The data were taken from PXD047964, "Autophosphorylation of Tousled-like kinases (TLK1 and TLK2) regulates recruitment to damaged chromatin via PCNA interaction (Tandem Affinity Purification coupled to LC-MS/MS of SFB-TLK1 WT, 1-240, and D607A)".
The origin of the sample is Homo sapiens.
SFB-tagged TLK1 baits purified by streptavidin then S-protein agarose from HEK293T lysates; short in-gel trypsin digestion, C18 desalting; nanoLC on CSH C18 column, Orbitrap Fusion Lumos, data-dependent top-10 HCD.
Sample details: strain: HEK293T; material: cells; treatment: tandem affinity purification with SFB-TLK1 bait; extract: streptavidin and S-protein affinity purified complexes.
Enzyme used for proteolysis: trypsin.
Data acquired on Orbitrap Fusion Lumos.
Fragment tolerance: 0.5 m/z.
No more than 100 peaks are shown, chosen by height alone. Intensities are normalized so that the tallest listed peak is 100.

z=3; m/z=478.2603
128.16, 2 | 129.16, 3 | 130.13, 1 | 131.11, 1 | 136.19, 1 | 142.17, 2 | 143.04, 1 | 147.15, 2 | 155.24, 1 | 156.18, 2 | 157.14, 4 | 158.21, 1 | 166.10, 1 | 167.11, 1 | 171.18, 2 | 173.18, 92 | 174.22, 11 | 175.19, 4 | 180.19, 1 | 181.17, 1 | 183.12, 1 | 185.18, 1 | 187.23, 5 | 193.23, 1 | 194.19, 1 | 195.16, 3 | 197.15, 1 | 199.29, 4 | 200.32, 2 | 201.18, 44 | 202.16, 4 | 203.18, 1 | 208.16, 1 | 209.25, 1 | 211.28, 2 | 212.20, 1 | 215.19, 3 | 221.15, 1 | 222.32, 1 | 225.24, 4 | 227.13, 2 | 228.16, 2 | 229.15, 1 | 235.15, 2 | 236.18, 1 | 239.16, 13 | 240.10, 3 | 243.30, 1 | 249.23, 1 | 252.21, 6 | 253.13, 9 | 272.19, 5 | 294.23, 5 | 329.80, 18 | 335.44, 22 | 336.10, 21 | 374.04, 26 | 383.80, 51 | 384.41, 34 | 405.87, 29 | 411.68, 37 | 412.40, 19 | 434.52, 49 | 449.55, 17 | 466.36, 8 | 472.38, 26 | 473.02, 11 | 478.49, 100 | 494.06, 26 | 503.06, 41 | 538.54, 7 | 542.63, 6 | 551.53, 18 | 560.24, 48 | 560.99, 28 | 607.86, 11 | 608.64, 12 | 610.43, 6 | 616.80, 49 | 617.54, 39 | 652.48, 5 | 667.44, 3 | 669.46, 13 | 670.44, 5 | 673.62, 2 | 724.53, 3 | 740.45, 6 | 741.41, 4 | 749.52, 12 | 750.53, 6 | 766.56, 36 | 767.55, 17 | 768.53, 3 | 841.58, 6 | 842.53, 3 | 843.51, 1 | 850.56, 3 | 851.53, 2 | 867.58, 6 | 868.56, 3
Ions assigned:
173.18,a2+
383.80,y7++
434.52,y8++
616.80,y11++
560.24,y10++
201.18,b2+
503.06,y9++ or b10++
411.68,y11+++
766.56,y7+
472.38,precursor-H2O+++
335.44,y6++
449.55,y12+++
767.55,y7+ 13C
669.46,y6+
607.86,y11-H2O++
867.58,y8+
670.44,y6+ 13C
272.19,y2+
157.14,y1-H2O+
667.44,b6+
868.56,y8+ 13C
673.62,y12++
Likeliest peptide: SLLN[Deamidated]HTPPSGRPR (confidence 95%)
Formula: C61H101N21O19; Monoisotopic mass: 1431.7583 Da; Share of listed intensity explained: 50%; Bonds covered: 7 of 12; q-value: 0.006; Organism: Homo sapiens; Neutral mass: 1431.759 Da